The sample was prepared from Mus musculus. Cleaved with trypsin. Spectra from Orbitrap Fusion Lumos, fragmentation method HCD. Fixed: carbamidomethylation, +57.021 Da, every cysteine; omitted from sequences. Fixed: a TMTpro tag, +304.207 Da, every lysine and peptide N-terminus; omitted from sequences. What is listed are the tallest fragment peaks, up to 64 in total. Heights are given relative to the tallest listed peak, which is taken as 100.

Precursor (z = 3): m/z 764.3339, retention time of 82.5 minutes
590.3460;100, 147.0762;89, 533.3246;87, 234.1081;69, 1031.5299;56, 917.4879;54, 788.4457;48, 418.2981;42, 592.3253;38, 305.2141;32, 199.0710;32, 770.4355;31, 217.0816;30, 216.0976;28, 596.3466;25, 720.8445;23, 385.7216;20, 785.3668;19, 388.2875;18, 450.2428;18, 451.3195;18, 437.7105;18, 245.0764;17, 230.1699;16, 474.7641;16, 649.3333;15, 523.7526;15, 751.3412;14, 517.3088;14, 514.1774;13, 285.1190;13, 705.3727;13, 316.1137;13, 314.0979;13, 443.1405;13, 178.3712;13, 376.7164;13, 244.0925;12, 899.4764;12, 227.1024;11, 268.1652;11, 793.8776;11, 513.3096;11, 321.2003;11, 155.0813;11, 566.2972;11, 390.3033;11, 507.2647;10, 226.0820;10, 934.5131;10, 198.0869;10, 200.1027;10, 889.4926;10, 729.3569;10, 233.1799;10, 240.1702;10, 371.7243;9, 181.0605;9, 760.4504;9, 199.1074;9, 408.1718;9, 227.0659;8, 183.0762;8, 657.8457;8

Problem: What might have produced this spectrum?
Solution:
1. LDGPTENIS(ph)EDEAQSSSQ 99%

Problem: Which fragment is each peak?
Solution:
* 147.08 = y1
* 234.11 = y2
* 408.17 = y4
* 418.30 = b1
* 533.32 = b2
* 590.35 = b3
* 788.45 = b5
* 917.49 = b6
* 1031.53 = b7
* 216.10 = y2-H2O
* 217.08 = y2-NH3
* 770.44 = b5-H2O
* 899.48 = b6-H2O
* 390.30 = a1
* 760.45 = a5
* 889.49 = a6
* 155.08 = int(GP)
* 199.11 = int(PT)
* 200.10 = int(AQ)
* 226.08 = int(EN-H2O)
* 227.07 = int(ED-H2O)
* 244.09 = int(EN)
* 245.08 = int(ED)
* 316.11 = int(DEA)
* 305.21 = cleaved tag

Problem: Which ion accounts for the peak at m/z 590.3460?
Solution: The ion b3 accounts for m/z 590.3460: the first 3 residues (LDG), charge 1+.

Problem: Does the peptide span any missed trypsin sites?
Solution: The peptide contains none.

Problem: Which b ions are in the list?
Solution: b1, b2, b3, b5, b6 and b7.

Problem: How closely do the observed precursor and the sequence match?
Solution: Theoretical m/z = 764.3343, thus error = -0.5 ppm.